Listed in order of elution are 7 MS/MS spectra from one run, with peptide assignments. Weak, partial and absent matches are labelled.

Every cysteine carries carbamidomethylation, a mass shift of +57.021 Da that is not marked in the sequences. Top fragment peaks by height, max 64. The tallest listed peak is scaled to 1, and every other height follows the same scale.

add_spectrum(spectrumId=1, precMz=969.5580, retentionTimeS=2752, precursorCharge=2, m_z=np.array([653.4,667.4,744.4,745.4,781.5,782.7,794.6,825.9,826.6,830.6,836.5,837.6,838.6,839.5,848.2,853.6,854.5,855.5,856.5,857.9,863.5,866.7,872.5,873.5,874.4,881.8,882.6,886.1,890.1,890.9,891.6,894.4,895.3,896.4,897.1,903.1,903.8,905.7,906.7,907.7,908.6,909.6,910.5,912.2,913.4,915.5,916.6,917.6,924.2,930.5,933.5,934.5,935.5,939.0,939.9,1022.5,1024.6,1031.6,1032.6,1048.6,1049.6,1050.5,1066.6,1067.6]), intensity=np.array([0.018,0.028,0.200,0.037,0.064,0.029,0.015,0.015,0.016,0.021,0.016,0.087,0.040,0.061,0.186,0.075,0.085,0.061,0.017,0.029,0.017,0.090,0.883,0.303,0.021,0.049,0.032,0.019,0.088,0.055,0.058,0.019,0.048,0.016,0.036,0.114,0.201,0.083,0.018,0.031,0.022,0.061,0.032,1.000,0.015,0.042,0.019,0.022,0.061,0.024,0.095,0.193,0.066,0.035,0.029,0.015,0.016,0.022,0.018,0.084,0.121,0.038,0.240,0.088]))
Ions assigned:
- 854.5: y7-H2O or y14-H2O^2
- 872.5: y7
- 873.5: y7+i
- 912.2: y15^2
- 933.5: b8-H2O
- 934.5: b8-NH3
- 935.5: b8-NH3+i
- 1048.6: b9-H2O
- 1049.6: b9-NH3
- 1050.5: b9-NH3+i
- 1066.6: b9
- 1067.6: b9+i
Assignment: DPLVRRTIDPCKRALK (90%)
Backbone bonds with an ion: 2 of 15

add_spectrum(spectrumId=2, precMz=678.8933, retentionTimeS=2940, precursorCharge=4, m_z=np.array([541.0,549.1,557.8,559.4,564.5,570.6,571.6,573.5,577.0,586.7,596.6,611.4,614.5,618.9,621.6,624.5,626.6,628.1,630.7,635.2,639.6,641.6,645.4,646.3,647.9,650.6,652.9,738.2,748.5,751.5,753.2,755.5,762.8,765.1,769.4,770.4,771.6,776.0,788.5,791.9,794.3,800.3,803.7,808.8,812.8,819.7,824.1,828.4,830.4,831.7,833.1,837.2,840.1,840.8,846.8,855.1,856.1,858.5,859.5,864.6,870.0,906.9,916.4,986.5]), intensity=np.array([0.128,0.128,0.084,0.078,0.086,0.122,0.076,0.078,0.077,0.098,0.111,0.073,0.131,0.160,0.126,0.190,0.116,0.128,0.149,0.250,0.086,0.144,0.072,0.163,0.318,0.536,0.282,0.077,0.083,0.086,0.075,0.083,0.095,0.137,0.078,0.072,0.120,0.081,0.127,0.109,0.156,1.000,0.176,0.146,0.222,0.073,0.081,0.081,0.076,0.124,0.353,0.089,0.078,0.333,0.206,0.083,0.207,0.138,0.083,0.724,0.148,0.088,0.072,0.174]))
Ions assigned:
- 559.4: b5
- 771.6: y15^2
- 800.3: y16^2
- 833.1: y24^3
- 858.5: b8
- 859.5: b8+i
- 986.5: b9
Assignment: DTVSRVSLKQGAKARNLAARKAITSA (85%)
Backbone bonds with an ion: 6 of 25

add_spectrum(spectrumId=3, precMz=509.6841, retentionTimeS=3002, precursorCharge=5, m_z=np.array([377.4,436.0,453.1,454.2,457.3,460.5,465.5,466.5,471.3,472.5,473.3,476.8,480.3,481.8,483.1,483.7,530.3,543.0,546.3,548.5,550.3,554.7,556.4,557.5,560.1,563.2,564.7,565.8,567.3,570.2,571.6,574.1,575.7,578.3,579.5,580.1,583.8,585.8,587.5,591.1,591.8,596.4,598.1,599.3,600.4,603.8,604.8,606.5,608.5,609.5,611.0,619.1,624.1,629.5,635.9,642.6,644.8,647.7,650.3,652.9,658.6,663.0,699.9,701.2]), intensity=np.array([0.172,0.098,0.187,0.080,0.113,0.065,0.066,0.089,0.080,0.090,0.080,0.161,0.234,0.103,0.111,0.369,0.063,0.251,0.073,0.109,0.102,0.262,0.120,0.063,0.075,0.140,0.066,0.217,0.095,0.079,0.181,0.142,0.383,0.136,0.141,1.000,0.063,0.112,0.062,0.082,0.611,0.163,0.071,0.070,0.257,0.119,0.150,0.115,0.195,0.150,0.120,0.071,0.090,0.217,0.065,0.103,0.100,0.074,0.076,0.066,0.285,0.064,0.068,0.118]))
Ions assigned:
- 591.8: y15^3
Assignment: DNTNKSINRVQKEIGLKMKAKE (70%)

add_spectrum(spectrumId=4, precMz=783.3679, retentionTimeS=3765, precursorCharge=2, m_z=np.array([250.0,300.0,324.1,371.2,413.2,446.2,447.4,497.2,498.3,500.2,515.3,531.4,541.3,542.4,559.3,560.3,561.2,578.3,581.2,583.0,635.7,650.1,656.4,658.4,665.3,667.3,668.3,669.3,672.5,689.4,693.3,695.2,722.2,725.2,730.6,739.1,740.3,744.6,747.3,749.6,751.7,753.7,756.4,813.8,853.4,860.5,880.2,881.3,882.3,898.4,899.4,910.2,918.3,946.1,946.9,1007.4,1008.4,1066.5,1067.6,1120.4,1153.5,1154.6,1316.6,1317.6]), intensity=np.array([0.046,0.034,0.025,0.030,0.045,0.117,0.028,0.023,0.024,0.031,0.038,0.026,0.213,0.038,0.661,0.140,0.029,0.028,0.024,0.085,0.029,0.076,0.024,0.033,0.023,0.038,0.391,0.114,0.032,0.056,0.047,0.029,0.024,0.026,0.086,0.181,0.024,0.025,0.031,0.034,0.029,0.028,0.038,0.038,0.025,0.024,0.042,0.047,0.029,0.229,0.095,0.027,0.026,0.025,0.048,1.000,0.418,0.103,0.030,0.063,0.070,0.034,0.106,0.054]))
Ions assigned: none made
Assignment: no confident match

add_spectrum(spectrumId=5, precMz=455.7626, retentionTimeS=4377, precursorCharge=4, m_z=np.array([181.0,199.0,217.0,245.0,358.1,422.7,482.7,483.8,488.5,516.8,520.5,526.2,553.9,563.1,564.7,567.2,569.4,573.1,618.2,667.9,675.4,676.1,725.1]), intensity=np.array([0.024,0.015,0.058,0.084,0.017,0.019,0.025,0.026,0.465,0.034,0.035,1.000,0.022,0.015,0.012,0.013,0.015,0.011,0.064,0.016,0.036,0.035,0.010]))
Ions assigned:
- 217.0: a2
- 245.0: b2
- 488.5: y12^3
- 526.2: y13^3
- 553.9: y9^2
- 675.4: y11^2
Assignment: DELLNEAIKKVYRTK (98%)
Backbone bonds with an ion: 4 of 14

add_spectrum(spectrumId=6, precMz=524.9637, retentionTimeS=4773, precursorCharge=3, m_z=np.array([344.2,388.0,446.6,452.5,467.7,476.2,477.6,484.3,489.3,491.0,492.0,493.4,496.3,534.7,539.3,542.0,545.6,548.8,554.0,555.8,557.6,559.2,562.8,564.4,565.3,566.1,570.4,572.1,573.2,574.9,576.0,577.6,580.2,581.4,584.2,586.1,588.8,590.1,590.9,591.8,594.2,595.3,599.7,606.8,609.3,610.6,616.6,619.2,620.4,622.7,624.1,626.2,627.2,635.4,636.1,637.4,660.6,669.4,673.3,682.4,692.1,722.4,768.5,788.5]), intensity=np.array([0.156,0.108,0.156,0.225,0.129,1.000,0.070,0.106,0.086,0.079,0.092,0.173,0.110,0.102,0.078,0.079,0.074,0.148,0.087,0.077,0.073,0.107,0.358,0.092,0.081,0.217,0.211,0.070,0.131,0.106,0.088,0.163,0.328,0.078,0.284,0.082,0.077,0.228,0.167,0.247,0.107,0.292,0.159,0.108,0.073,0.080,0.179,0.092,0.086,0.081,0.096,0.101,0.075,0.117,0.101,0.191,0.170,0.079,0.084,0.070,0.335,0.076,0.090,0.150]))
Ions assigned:
- 566.1: y10^2
- 788.5: y7
Assignment: (ac)-MLRSRVPANIRAF (35%); alternatively LRIINEPTAAAIAYG (20%)
More than one peptide fits the precursor and some of the fragments.

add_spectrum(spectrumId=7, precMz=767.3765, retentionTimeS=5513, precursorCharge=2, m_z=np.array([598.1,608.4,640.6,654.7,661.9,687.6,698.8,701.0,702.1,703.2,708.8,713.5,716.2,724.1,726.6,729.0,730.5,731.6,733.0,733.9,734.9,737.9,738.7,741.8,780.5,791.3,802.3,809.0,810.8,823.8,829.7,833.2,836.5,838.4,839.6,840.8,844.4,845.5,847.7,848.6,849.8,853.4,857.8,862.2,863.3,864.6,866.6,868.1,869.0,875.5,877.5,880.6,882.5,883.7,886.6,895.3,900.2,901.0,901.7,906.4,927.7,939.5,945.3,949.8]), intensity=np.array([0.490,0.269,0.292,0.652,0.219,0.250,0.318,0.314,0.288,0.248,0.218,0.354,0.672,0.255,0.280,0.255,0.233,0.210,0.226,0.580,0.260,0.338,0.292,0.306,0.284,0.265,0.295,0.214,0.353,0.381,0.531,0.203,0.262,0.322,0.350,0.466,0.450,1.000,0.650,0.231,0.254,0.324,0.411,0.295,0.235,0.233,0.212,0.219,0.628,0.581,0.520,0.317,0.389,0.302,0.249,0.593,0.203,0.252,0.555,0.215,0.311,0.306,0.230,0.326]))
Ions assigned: none made
Assignment: unassigned

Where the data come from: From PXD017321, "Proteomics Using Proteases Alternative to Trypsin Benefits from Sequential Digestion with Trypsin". This one is from Schizosaccharomyces pombe OY26. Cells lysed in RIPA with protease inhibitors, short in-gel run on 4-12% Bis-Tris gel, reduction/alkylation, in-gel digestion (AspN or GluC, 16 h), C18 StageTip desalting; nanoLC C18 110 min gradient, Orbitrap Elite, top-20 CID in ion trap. Sample conditions: strain: oy26; material: whole cell lysate; extract: in-gel digest with AspN. Enzyme: Asp-N. Note that the data were acquired on LTQ Orbitrap Elite with CID fragmentation. Low-resolution MS/MS; allow 0.5 m/z on fragment masses.